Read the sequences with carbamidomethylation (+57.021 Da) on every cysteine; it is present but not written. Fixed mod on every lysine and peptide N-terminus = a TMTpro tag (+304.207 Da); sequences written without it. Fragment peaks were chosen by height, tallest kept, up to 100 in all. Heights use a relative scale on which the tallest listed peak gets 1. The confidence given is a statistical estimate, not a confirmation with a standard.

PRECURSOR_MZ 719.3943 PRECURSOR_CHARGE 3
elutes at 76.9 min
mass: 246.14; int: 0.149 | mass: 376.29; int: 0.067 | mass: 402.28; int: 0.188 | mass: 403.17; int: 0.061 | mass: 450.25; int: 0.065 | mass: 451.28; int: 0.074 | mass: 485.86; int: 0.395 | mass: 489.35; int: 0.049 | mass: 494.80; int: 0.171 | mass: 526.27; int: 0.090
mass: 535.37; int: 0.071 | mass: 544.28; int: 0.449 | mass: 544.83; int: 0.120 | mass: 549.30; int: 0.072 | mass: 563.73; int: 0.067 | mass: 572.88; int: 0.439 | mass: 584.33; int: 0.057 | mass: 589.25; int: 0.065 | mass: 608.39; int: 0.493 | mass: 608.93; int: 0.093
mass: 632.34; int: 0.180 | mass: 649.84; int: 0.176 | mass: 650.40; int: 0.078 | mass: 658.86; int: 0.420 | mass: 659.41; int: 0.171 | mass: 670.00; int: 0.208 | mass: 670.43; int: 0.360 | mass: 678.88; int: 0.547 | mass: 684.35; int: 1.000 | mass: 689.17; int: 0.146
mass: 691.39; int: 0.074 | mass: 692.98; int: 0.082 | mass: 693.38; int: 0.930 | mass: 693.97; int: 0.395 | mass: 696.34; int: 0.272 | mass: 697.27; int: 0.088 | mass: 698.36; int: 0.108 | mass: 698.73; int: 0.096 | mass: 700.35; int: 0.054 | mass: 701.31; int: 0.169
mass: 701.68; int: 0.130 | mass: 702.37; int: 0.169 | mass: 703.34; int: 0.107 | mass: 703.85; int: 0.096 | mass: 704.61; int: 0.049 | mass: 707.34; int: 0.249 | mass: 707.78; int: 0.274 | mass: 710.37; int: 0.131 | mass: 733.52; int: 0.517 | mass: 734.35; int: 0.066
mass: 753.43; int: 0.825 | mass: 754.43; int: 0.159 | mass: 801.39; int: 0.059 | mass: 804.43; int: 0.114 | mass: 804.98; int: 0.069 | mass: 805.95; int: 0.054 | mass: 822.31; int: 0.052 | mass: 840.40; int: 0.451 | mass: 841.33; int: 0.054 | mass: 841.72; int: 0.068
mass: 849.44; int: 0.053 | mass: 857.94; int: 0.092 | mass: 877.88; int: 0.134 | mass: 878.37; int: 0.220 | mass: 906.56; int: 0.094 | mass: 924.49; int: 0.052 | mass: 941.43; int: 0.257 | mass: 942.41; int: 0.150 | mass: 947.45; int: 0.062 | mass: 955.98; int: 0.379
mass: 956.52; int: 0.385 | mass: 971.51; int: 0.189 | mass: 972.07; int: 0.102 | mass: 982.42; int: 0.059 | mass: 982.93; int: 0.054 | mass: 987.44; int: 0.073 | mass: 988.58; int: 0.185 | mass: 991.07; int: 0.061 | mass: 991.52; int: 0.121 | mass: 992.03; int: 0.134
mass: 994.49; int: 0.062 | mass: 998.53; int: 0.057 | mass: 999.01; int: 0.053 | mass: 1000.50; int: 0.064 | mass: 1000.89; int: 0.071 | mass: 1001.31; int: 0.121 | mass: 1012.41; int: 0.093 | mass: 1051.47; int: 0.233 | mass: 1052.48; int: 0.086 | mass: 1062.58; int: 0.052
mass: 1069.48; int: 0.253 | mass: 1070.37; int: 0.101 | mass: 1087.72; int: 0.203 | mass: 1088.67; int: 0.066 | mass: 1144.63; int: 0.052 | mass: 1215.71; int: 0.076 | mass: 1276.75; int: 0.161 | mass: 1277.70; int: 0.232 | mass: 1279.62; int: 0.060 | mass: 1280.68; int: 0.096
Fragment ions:
246.14  y2
402.28  y4
549.30  y5
696.34  y6
753.43  y7
840.40  y8
941.43  y9
1012.41  y10
1069.48  y11
535.37  y11²⁺
632.34  b3
733.52  b4
988.58  b7
1087.72  b8
1144.63  b9
572.88  b9²⁺
1215.71  b10
608.39  b10²⁺
658.86  b11²⁺
804.43  b14²⁺
877.88  b15²⁺
906.56  b16²⁺
955.98  b17²⁺
992.03  b18²⁺
822.31  y8-H2O
994.49  y10-H2O
1051.47  y11-H2O
526.27  y11-H2O²⁺
649.84  b11-H2O²⁺
693.38  b12-H2O²⁺
403.17  y4 M+1
697.27  y6 M+1
734.35  b4 M+1
754.43  y7 M+1
841.33  y8 M+1
942.41  y9 M+1
1052.48  y11-H2O M+1
1070.37  y11 M+1
1088.67  b8 M+1
Candidate: TLLTPSAVGATSGFM(+15.99)GVAR
Estimated confidence: 99%
Calculated monoisotopic mass: 2155.1632 Da
Bonds covered: 14 of 18
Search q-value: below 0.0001
Taxon: Streptomyces formicae

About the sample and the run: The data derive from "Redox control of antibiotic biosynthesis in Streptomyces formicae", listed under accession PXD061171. Organism(s): Streptomyces formicae. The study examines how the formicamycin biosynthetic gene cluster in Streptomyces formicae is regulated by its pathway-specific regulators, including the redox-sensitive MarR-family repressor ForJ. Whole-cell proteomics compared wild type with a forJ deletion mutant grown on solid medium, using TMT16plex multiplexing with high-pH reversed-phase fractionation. The sample: material: whole-cell biomass; medium: SFM agar; time: 5 days growth. Digestion protease: trypsin. Spectra were recorded on Orbitrap Eclipse using CID fragmentation. Fragment masses are of low resolution, good to about 0.5 m/z.